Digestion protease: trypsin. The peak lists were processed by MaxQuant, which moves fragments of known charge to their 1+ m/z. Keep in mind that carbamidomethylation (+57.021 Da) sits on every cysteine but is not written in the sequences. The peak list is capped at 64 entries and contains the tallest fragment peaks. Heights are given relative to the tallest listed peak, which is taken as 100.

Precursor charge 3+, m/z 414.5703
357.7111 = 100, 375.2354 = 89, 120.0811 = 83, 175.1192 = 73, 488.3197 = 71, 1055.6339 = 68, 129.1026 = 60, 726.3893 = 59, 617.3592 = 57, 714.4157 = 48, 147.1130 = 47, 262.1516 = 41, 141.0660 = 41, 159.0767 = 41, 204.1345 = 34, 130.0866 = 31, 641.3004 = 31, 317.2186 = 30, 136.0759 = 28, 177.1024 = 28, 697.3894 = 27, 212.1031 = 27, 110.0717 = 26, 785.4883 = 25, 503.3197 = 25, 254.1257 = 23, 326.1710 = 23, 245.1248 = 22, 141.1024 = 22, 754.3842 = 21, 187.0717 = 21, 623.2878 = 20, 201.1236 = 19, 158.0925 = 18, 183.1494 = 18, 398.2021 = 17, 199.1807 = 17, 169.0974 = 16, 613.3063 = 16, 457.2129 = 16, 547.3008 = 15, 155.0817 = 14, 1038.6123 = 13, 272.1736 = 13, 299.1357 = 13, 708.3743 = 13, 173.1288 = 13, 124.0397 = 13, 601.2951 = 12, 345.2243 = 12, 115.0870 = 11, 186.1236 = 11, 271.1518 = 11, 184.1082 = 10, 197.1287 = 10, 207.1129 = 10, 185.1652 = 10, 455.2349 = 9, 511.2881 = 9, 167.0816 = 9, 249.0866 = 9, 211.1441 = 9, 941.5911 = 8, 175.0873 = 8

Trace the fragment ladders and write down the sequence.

The neutral mass of the precursor (m/z 414.5703, 3+) is 1240.689 Da.

y series, C-terminal end first, starting from the mass of water plus a proton (19.018):
y1 175.1192: +156.1014 = R
y2 262.1516: +87.0324 = S
y3 375.2354: +113.0838 = L/I
y4 488.3197: +113.0843 = L/I
y(n) 785.4883: +297.1686 = residues left unassigned
y(n) 941.5911: +156.1028 = R
y(n) 1055.6339: +114.0428 = N
Delta (MH+ - last y): 186.06 = tentatively W, or A + D, or E + G, order unknown

b series from the N-terminal end, starting value H+ (1.007):
b(n) 187.0717: +186.0644 = tentatively W, or A + D, or E + G, order unknown
b(n) 457.2129: +270.1412 = tentatively N + R, order unknown
b(n) 641.3004: +184.0875 = tentatively P + S, order unknown
b(n) 754.3842: +113.0838 = L/I

Partial sequence: [186.0644]NR[184.0875]LLLSR. Read L as L or I.

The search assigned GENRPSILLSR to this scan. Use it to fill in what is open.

186.0644 = GE (calculated 186.064)
184.0875 = PS (calculated 184.085)
Peptide mass: 1240.689 Da (calculated).

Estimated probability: 0.99
Peak labels:
- y1-NH3, 158.0925
- a2, 159.0767
- y1, 175.1192
- b2, 187.0717
- y2-NH3, 245.1248
- y2, 262.1516
- y3, 375.2354
- NRPS internal, 455.2349
- b4, 457.2129
- y4, 488.3197
- a6, 613.3063
- b6-H2O, 623.2878
- b6, 641.3004
- a7, 726.3893
- b7, 754.3842
- y7, 785.4883
- y8, 941.5911
- y9-NH3, 1038.6123
- y9, 1055.6339